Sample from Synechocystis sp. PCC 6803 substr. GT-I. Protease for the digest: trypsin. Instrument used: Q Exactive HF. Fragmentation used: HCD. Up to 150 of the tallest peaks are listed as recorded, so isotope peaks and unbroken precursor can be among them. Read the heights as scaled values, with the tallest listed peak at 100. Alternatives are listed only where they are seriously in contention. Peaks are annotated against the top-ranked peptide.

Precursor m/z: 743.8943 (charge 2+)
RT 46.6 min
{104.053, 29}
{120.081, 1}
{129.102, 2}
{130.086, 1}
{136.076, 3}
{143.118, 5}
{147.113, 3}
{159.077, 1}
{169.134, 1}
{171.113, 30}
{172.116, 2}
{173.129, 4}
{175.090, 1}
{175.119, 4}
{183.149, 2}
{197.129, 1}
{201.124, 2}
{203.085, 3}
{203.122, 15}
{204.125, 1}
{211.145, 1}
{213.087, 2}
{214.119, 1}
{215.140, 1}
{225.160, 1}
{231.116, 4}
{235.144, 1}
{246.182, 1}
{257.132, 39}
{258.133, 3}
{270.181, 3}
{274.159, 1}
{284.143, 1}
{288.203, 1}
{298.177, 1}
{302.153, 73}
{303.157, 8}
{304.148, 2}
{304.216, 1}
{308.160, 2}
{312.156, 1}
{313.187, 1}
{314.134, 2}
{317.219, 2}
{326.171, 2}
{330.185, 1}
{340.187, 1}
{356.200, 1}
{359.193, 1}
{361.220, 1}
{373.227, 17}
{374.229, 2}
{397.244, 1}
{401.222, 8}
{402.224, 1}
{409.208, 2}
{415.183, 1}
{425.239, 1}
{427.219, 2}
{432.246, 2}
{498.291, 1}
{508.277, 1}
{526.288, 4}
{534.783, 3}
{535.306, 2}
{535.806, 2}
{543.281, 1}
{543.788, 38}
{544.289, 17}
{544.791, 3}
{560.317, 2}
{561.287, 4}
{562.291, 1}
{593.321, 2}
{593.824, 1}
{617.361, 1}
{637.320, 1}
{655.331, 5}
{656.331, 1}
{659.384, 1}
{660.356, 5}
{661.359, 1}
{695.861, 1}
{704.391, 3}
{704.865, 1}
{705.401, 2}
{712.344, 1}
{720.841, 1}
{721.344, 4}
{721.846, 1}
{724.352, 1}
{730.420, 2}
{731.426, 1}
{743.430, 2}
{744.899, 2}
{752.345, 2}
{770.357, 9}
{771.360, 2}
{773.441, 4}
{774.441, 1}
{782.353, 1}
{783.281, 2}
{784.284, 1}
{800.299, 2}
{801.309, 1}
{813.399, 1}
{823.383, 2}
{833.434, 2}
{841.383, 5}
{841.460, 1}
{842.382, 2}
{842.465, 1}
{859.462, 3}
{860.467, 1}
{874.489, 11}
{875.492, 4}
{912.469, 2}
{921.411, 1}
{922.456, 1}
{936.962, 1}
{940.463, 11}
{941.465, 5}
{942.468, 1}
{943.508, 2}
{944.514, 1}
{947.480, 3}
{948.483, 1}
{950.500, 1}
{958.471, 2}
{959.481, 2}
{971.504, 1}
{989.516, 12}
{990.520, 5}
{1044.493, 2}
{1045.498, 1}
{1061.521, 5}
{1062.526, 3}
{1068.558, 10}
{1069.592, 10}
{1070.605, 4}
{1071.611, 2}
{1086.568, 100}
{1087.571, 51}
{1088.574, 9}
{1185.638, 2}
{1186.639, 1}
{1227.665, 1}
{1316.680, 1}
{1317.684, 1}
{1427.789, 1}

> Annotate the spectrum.
1086.57 = y10; 302.15 = b3; 1087.57 = y10 isotope; 543.79 = y10^2+; 171.11 = b2; 104.05 = immonium M; 544.29 = y10^2+ isotope; 373.23 = a4; 203.12 = int. MV-CO; 989.52 = y9; 874.49 = y8; 1068.56 = y10-H2O; 1088.57 = y10 2nd isotope; 303.16 = b3 isotope; 401.22 = b4; 143.12 = a2; 990.52 = y9 isotope; 655.33 = int. PN[+0.9840]TIVE; 660.36 = y6; 561.29 = y5; 773.44 = y7; 231.12 = int. MV; 875.49 = y8 isotope; 526.29 = int. PN[+0.9840]TIV; 203.09 = int. AM; 147.11 = y1; 544.79 = y10^2+ 2nd isotope; 534.78 = y10-H2O^2+; 593.32 = y11^2+; 314.13 = int. PN[+0.9840]T; 317.22 = y3; 1185.64 = y11; 432.25 = y4; 374.23 = a4 isotope; 427.22 = int. PN[+0.9840]TI; 172.12 = b2 isotope; 213.09 = int. PN[+0.9840]; 129.10 = y1-H2O; 661.36 = y6 isotope; 593.82 = y11^2+ isotope; 774.44 = y7 isotope; 656.33 = int. PN[+0.9840]TIVE isotope; 1316.68 = y12; 130.09 = y1-NH3; 402.22 = b4 isotope; 1186.64 = y11 isotope; 562.29 = y5 isotope; 971.50 = y9-H2O; 1317.68 = y12 isotope; 274.16 = a3; 204.13 = int. MV-CO isotope; 246.18 = y2; 169.13 = int. VP-CO; 197.13 = int. VP; 415.18 = int. VEDA; 284.14 = b3-H2O; 215.14 = int. TI; 312.16 = int. VPN[+0.9840]; 543.28 = y5-H2O; 175.09 = int. AM-CO

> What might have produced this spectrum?
VAMVPN[+0.9840]TIVEDAVK
Confidence: 0.99

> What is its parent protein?
Sll1762 protein (sll1762, P73643), residues 233 to 246.

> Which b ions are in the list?
b2, b3 and b4.

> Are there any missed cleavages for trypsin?
None.